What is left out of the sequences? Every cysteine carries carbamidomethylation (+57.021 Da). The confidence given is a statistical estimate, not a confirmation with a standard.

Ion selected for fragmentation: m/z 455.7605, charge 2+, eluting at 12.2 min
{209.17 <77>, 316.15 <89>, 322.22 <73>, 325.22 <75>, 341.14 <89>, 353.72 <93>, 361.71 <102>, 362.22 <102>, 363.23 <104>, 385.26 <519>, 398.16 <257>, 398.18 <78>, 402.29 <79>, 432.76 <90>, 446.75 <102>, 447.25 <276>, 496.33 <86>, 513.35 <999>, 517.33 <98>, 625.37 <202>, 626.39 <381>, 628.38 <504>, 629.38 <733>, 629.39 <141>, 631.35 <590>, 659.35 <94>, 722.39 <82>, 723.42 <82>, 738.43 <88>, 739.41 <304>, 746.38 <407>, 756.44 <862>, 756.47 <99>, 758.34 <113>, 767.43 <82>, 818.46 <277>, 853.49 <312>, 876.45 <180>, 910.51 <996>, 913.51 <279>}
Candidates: {"GPQDKPLR": "99%"}
Modifications: none
Chemical formula: C39H67N13O12
Calculated monoisotopic mass: 909.5032 Da
Error: +3.5 ppm
Explained intensity: 53%
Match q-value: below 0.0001
Protein match: histidine kinase (CCNA_02853, A0A0H3CAV5)
Residues: 136-143
Taxon: Caulobacter vibrioides
Observed mass: 909.506 Da
Ions assigned:
341.14 → internal PQD
385.26 → y3+
398.16 → b4+
446.75 → precursor-H2O++
447.25 → precursor-NH3++
496.33 → y4-NH3+
513.35 → y4+
628.38 → y5+
738.43 → y6-H2O+
739.41 → y6-NH3+
756.44 → y6+
853.49 → y7+
910.51 → precursor+

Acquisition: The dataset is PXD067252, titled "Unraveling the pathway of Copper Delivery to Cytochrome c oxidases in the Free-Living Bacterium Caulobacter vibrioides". Species of origin: Caulobacter vibrioides NA1000. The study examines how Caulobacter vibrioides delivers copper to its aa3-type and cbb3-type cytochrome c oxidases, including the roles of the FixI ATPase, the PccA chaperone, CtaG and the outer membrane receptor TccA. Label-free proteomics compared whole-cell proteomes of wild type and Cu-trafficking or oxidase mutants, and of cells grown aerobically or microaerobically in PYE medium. The sample: strain: NA1000; material: whole cells. Protease for the digest: trypsin. The instrument used was timsTOF Pro.